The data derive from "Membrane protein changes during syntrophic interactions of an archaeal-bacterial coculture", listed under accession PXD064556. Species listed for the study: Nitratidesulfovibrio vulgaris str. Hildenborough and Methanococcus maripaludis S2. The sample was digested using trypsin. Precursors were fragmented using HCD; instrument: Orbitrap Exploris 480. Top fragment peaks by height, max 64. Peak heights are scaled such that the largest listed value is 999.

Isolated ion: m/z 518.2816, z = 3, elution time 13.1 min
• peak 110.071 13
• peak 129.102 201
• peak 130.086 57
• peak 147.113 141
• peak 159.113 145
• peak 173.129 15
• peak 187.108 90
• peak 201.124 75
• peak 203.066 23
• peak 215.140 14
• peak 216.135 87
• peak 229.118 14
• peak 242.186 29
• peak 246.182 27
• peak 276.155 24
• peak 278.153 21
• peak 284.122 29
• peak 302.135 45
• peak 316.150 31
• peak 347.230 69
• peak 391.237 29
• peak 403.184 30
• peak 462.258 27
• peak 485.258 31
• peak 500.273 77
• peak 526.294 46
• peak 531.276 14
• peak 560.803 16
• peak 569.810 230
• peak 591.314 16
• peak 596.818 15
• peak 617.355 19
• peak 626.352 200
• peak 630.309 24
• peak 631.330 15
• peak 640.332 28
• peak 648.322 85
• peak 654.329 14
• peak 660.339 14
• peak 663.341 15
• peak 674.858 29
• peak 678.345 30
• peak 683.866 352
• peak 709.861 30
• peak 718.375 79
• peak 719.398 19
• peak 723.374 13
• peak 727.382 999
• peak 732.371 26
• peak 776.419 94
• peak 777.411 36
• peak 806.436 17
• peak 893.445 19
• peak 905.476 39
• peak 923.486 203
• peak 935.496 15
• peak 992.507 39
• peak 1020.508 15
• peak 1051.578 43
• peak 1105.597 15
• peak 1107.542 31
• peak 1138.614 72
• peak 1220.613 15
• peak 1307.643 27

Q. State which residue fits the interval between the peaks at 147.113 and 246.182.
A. Delta = 99.069; match: valine (V) (residue mass 99.068).

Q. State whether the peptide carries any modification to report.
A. No modification to report.

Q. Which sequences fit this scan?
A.
1. VSDISKFKEGDTVK | 99%

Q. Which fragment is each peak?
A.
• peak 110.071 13 unknown
• peak 129.102 201 y1-H2O
• peak 130.086 57 y1-NH3
• peak 147.113 141 y1
• peak 159.113 145 a2
• peak 173.129 15 internal-IS-CO
• peak 187.108 90 b2
• peak 201.124 75 internal-IS
• peak 203.066 23 internal-SD
• peak 215.140 14 unknown
• peak 216.135 87 internal-SK
• peak 229.118 14 internal-DI
• peak 242.186 29 unknown
• peak 246.182 27 y2
• peak 276.155 24 unknown
• peak 278.153 21 unknown
• peak 284.122 29 b3-H2O
• peak 302.135 45 b3
• peak 316.150 31 y6-NH3^2
• peak 347.230 69 y3
• peak 391.237 29 unknown
• peak 403.184 30 internal-SDIS
• peak 462.258 27 y4
• peak 485.258 31 y13^3
• peak 500.273 77 unknown
• peak 526.294 46 y9^2
• peak 531.276 14 unknown
• peak 560.803 16 y10-H2O^2
• peak 569.810 230 y10^2
• peak 591.314 16 unknown
• peak 596.818 15 unknown
• peak 617.355 19 unknown
• peak 626.352 200 y11^2
• peak 630.309 24 y6-H2O
• peak 631.330 15 unknown
• peak 640.332 28 unknown
• peak 648.322 85 y6
• peak 654.329 14 b12^2
• peak 660.339 14 unknown
• peak 663.341 15 unknown
• peak 674.858 29 y12-H2O^2
• peak 678.345 30 unknown
• peak 683.866 352 y12^2
• peak 709.861 30 unknown
• peak 718.375 79 y13-H2O^2
• peak 719.398 19 unknown
• peak 723.374 13 unknown
• peak 727.382 999 y13^2
• peak 732.371 26 unknown
• peak 776.419 94 y7
• peak 777.411 36 b7
• peak 806.436 17 unknown
• peak 893.445 19 unknown
• peak 905.476 39 y8-H2O
• peak 923.486 203 y8
• peak 935.496 15 unknown
• peak 992.507 39 unknown
• peak 1020.508 15 unknown
• peak 1051.578 43 y9
• peak 1105.597 15 unknown
• peak 1107.542 31 unknown
• peak 1138.614 72 y10
• peak 1220.613 15 unknown
• peak 1307.643 27 b12